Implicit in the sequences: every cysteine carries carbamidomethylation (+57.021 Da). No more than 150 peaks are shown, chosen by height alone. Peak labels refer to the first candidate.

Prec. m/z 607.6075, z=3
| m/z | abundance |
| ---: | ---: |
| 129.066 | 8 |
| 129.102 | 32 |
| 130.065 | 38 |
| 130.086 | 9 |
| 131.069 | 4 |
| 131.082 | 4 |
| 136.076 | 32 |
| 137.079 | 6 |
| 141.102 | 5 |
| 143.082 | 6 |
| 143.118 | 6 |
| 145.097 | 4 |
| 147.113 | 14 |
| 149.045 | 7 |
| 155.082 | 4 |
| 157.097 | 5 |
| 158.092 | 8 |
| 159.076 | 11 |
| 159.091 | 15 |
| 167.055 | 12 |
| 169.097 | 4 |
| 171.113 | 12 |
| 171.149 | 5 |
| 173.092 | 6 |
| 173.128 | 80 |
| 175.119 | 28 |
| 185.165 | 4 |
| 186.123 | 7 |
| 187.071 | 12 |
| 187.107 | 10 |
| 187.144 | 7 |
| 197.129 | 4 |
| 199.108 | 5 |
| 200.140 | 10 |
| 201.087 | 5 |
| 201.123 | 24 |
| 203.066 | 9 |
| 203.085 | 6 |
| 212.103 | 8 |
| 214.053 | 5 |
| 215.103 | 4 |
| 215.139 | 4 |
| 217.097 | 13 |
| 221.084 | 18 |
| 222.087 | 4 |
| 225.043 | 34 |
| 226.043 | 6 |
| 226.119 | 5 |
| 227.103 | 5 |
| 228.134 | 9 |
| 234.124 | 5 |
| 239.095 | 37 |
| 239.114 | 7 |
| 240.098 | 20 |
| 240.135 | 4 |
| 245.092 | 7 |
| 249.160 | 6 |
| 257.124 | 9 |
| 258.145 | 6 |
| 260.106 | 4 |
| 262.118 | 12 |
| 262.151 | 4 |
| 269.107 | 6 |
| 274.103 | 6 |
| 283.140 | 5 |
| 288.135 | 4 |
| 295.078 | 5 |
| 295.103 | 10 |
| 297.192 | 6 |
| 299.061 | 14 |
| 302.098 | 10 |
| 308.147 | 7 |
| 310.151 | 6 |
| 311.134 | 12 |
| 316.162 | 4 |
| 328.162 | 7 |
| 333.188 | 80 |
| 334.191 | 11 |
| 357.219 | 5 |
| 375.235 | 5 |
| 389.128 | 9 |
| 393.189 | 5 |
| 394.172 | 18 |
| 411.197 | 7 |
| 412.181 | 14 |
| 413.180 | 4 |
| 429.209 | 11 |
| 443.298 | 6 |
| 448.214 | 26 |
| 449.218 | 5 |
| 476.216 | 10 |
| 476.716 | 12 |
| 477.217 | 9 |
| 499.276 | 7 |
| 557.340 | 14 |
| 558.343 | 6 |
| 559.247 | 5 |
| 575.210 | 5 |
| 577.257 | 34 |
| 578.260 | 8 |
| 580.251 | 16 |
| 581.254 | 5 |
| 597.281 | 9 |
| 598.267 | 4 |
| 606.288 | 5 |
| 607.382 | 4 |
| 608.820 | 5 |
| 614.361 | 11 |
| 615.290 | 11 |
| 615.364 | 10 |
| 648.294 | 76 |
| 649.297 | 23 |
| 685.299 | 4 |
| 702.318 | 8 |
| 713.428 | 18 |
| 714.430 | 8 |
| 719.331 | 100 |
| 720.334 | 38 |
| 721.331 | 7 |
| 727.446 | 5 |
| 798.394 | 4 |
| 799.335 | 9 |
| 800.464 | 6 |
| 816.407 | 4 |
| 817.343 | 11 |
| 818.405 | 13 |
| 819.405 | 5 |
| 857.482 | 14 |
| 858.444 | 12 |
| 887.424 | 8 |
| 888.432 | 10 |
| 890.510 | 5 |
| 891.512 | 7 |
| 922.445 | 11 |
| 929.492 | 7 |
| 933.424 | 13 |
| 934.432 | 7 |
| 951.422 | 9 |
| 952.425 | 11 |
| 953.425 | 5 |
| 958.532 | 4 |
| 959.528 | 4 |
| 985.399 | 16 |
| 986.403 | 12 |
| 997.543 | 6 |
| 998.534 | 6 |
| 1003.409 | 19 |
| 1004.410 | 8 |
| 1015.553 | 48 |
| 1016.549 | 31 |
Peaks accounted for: 175.12 y1 +R, 333.19 y3 +GT, 448.21 y4 +D, 577.26 y5 +E, 648.29 y6 +A, 719.33 y7 +A, 818.41 y8 +V, 933.42 y9 +D, 257.12 b2 +QQ, 328.16 b3 +A, 429.21 b4 +T, 615.29 b5 +W, 702.32 b6 +S, 817.34 b7 +D, 1003.41 b9 +AD, 158.09 y1-NH3, 316.16 y3-NH3, 559.25 y5-H2O, 239.11 b2-H2O, 310.15 b3-H2O, 311.13 b3-NH3, 411.20 b4-H2O, 412.18 b4-NH3, 597.28 b5-H2O, 598.27 b5-NH3, 685.30 b6-NH3, 799.34 b7-H2O, 985.40 b9-H2O, 274.10 internal-SDA, 302.10 internal-DAD, 389.13 internal-SDAD, 159.09 imm. W, 334.19 y3 isotope, 449.22 y4 isotope, 578.26 y5 isotope, 649.30 y6 isotope, 720.33 y7 isotope, 721.33 y7 2nd isotope, 819.41 y8 isotope, 934.43 y9 isotope, 986.40 b9-H2O isotope, 1004.41 b9 isotope
Best hit: QQATWSDADVAAEDGTR
ID confidence: 0.99
Mods: none | Precursor error: +1.9 ppm | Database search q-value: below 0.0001 | From protein: Trigger factor (tig, B6EHK2) | Location: 147-163 | Measured neutral mass: 1819.801 Da | Order not fixed by the main ion series: G15-T16
Probably mixed in: TVGTGSPLQISR (2+), giving 201.12 b2, 258.15 b3, 262.15 y2, 375.24 y3, 713.43 y6, 800.46 y7, 857.48 y8, 958.53 y9, 1015.55 y10

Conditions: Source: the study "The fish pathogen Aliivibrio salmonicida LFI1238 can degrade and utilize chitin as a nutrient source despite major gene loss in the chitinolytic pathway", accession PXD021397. Taxonomy: Aliivibrio salmonicida LFI1238. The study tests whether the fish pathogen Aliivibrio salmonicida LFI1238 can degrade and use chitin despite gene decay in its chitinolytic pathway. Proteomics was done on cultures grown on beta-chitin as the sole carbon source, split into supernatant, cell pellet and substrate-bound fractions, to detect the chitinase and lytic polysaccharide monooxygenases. Recorded for this sample: strain: LFI1238; medium: minimal medium with 1% beta-chitin as sole carbon source; time: mid-exponential phase. Proteolytic enzyme: trypsin. Instrument = Q Exactive; fragmentation = HCD.